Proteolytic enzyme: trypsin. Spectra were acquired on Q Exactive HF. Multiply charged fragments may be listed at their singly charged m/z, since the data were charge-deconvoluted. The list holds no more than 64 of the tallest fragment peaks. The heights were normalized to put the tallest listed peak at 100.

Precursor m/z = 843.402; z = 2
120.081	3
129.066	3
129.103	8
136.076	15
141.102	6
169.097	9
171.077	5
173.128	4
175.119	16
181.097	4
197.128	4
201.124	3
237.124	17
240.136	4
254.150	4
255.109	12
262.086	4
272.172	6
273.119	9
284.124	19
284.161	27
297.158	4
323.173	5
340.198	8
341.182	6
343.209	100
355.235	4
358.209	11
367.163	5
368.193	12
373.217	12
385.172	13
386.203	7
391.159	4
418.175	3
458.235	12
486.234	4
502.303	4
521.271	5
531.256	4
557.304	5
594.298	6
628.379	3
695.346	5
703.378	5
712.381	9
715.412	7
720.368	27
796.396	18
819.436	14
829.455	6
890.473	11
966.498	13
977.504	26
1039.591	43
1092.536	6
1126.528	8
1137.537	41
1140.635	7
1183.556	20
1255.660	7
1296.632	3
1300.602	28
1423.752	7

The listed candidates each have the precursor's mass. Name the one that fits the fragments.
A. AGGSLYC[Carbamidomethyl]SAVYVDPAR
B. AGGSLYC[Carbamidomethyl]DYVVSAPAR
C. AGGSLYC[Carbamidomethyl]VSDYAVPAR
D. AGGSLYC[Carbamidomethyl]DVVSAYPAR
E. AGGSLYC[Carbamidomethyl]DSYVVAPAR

Candidate A, AGGSLYC[Carbamidomethyl]SAVYVDPAR. Count the b and y ions that match: 13 for A, 8 for B, 8 for C, 8 for D and 8 for E.

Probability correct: 0.99
Fragment annotation:
mz,ion
129.066,b2
136.076,imm Y
141.102,PA-CO internal
169.097,PA internal
173.128,SL-CO internal
175.119,y1
201.124,SL internal
255.109,b4-H2O
273.119,b4
284.124,DPA internal
343.209,y3
358.209,a5
368.193,b5-H2O
386.203,b5
418.175,C[Carbamidomethyl]SAV internal
458.235,y4
531.256,b6-H2O
557.304,y5
720.368,y6
819.436,y7
890.473,y8
977.504,y9
1137.537,y10
1300.602,y11